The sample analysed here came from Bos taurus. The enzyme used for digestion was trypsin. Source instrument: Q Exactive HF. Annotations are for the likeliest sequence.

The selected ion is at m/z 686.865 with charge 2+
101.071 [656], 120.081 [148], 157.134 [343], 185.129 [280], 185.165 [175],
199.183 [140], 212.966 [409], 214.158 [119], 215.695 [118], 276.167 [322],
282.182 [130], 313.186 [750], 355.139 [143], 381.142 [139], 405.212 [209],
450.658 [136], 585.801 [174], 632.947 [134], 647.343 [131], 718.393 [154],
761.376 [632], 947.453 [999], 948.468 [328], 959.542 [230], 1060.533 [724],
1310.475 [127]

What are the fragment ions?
[(947.453, "y7"), (313.186, "b3"), (1060.533, "y8"), (101.071, "imm Q"), (761.376, "y6"), (157.134, "a2"), (276.167, "y2"), (185.129, "b2"), (405.212, "y3"), (585.801, "y9-H2O²⁺"), (647.343, "y5")]

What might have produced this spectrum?
  ALQLWNEIETR	99%

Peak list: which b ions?
b2 and b3.

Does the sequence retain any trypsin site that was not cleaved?
Missed sites: 0.

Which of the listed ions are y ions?
y2, y3, y5, y6, y7 and y8.